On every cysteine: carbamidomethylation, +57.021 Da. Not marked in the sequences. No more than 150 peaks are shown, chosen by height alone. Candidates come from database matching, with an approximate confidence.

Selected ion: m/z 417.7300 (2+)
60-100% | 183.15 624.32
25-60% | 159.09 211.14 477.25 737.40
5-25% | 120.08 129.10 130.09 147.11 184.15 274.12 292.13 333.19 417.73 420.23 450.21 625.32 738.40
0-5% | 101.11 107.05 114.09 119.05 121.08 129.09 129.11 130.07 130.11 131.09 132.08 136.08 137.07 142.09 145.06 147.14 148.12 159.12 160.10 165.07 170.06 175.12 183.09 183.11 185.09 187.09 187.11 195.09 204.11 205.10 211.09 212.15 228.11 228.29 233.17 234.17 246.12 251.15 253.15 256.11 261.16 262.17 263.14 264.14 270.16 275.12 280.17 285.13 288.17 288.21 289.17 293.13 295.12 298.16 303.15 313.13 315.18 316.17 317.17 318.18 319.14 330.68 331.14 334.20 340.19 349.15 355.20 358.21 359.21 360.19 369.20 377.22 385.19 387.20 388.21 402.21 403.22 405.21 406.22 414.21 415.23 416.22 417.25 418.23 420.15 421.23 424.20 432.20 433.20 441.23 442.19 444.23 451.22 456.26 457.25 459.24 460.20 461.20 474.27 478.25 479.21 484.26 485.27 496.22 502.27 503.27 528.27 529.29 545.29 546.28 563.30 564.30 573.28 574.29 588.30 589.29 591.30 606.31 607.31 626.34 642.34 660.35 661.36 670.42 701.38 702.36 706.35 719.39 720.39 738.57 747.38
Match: PLFGSWK
Match probability: 99%
Lower-ranked matches: none close
Formula: C42H59N9O9
Monoisotopic mass: 833.4436 Da
Share of listed intensity explained: 85%
Backbone bonds with an ion: 6 of 6
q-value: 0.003
Residues whose order the peaks leave open: none
Fragment annotation: 147.11 y1, 333.19 y2, 420.23 y3, 477.25 y4, 624.32 y5, 737.40 y6, 211.14 b2, 358.21 b3, 415.23 b4, 502.27 b5, 129.10 y1-18, 130.09 y1-17, 315.18 y2-18, 316.17 y2-17, 402.21 y3-18, 459.24 y4-18, 606.31 y5-18, 719.39 y6-18, 484.26 b5-18, 183.15 a2, 474.27 a5, 417.73 precursor^2, 145.06 GS internal, 205.10 FG internal, 233.17 LF-28 internal, 246.12 SW-28 internal, 256.11 SW-18 internal, 261.16 LF internal, 274.12 SW internal, 292.13 FGS internal, 313.13 GSW-18 internal, 318.18 LFG internal, 331.14 GSW internal, 405.21 LFGS internal, 101.11 imm(K), 120.08 imm(F), 159.09 imm(W), 121.08 imm(F) isotope, 131.09 y1-17 isotope, 148.12 y1 isotope, 160.10 imm(W) isotope, 184.15 a2 isotope, 212.15 b2 isotope, 234.17 LF-28 internal isotope, 262.17 LF internal isotope, 275.12 SW internal isotope, 293.13 FGS internal isotope, 317.17 y2-17 isotope, 334.20 y2 isotope, 359.21 b3 isotope, 403.22 y3-18 isotope, 406.22 LFGS internal isotope, 418.23 precursor^2 isotope, 421.23 y3 isotope, 478.25 y4 isotope, 485.27 b5-18 isotope, 607.31 y5-18 isotope, 625.32 y5 isotope, 720.39 y6-18 isotope, 738.40 y6 isotope

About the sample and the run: The sample was taken from Bombyx mori. The sample: material: whole animal; time: pupa, day 3 post-pupation; stage: pupa. The proteins underwent trypsin digestion. Note that the data were acquired on Orbitrap Exploris 480 with HCD fragmentation.